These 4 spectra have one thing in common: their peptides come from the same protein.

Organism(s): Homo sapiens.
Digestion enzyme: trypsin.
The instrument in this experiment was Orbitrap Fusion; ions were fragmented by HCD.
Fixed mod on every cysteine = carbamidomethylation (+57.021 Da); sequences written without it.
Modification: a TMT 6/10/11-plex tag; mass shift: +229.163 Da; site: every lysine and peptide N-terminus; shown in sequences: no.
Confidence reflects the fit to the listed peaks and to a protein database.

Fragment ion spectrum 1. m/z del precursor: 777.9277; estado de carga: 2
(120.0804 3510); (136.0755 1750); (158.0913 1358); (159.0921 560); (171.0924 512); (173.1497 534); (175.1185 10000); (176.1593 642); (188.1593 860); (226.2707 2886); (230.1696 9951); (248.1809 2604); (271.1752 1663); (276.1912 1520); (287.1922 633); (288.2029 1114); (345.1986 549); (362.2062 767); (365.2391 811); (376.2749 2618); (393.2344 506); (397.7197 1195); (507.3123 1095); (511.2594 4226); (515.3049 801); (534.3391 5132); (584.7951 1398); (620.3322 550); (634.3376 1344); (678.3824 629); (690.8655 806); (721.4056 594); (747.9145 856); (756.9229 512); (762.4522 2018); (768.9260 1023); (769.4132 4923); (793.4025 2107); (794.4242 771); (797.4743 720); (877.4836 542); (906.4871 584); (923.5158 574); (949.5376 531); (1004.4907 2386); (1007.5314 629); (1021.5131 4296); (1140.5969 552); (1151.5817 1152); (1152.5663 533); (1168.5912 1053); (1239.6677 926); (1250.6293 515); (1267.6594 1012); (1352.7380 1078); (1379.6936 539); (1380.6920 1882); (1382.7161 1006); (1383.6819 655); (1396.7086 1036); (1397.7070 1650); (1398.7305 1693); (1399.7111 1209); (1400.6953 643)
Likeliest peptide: YREDLDFVLR (confidence 99%)
Peak identities: 175.1185 (y1) | 288.2029 (y2) | 534.3391 (y4) | 762.4522 (y6) | 877.4836 (y7) | 393.2344 (b1) | 678.3824 (b3) | 793.4025 (b4) | 906.4871 (b5) | 1021.5131 (b6) | 511.2594 (b6++) | 1168.5912 (b7) | 584.7951 (b7++) | 1267.6594 (b8) | 634.3376 (b8++) | 690.8655 (b9++) | 158.0913 (y1-NH3) | 271.1752 (y2-NH3) | 1004.4907 (b6-NH3) | 1250.6293 (b8-NH3) | 365.2391 (a1) | 768.9260 (precursor-H2O++) | 769.4132 (precursor-NH3++) | 120.0804 (immonium F) | 136.0755 (immonium Y) | 230.1696 (tag ion)

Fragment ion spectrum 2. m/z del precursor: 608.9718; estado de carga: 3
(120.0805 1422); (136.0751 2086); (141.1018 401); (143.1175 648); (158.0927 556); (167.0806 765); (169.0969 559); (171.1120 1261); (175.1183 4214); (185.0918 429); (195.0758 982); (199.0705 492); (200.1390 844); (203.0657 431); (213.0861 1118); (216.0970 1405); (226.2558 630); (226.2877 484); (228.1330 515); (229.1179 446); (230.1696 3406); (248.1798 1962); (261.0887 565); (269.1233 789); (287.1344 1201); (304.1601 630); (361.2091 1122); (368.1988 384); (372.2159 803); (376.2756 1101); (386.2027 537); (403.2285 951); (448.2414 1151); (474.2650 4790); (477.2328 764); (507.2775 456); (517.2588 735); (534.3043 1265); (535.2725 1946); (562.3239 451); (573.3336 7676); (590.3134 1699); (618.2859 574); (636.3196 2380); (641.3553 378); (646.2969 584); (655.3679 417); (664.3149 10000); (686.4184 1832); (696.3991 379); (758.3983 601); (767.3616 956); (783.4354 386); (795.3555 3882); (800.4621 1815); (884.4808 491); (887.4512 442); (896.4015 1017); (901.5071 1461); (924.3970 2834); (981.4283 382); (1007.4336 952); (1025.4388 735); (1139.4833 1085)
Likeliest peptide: MSSEMETNIVAVER (confidence 99%)
Peak identities: 175.1183 (y1) | 304.1601 (y2) | 403.2285 (y3) | 474.2650 (y4) | 573.3336 (y5) | 686.4184 (y6) | 800.4621 (y7) | 901.5071 (y8) | 361.2091 (b1) | 448.2414 (b2) | 535.2725 (b3) | 664.3149 (b4) | 795.3555 (b5) | 924.3970 (b6) | 1025.4388 (b7) | 1139.4833 (b8) | 158.0927 (y1-NH3) | 287.1344 (y2-NH3) | 386.2027 (y3-NH3) | 783.4354 (y7-NH3) | 884.4808 (y8-NH3) | 517.2588 (b3-H2O) | 1007.4336 (b7-H2O) | 507.2775 (a3) | 636.3196 (a4) | 767.3616 (a5) | 896.4015 (a6) | 143.1175 (int VA-CO) | 171.1120 (int VA) | 200.1390 (int NI-CO) | 216.0970 (int TN) | 228.1330 (int NI) | 229.1179 (int VE) | 261.0887 (int EM) | 230.1696 (tag ion)

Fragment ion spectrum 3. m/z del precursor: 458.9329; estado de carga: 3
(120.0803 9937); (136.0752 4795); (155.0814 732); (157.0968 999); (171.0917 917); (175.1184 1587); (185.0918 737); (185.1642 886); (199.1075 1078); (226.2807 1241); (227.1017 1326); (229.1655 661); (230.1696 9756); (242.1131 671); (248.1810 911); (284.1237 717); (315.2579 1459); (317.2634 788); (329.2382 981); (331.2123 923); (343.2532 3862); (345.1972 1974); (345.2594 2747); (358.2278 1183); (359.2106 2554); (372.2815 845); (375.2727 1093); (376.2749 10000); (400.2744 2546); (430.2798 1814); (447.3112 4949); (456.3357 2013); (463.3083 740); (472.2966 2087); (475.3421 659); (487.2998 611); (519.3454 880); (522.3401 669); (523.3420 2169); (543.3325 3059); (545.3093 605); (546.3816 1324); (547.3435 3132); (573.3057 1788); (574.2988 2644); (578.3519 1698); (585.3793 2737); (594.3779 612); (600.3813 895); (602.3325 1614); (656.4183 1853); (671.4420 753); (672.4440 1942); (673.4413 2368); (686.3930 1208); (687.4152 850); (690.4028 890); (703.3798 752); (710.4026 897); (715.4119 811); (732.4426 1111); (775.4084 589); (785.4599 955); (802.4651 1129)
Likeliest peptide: GLFYSMAK (confidence 95%)
Peak identities: 376.2749 (y1) | 447.3112 (y2) | 578.3519 (y3) | 400.2744 (b2) | 547.3435 (b3) | 710.4026 (b4) | 372.2815 (a2) | 519.3454 (a3) | 120.0803 (immonium F) | 136.0752 (immonium Y) | 230.1696 (tag ion)

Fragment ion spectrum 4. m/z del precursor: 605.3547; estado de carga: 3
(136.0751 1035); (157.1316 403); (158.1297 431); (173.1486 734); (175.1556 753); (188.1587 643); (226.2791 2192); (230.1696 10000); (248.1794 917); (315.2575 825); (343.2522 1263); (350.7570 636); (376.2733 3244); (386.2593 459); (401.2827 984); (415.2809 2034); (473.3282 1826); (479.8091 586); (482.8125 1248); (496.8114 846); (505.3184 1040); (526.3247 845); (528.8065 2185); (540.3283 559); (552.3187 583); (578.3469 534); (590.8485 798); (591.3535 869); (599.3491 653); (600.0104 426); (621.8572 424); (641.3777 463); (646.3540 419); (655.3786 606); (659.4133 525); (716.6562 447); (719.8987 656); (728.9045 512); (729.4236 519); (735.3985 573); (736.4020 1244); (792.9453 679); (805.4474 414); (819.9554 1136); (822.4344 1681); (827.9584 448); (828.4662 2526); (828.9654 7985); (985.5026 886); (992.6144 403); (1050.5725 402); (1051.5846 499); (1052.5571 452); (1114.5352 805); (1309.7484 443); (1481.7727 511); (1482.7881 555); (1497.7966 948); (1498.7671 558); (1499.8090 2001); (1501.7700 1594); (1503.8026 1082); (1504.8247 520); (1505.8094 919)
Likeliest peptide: LKEYSETEK (confidence 99%)
Peak identities: 376.2733 (y1) | 505.3184 (y2) | 735.3985 (y4) | 822.4344 (y5) | 985.5026 (y6) | 1114.5352 (y7) | 736.4020 (y8++) | 343.2522 (b1) | 350.7570 (b2++) | 415.2809 (b3++) | 992.6144 (b4) | 496.8114 (b4++) | 540.3283 (b5++) | 1309.7484 (b7) | 655.3786 (b7++) | 719.8987 (b8++) | 315.2575 (a1) | 599.3491 (precursor-H2O+++) | 136.0751 (immonium Y) | 230.1696 (tag ion)

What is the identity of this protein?
Multidrug resistance-associated protein 1 (ABCC1, P33527).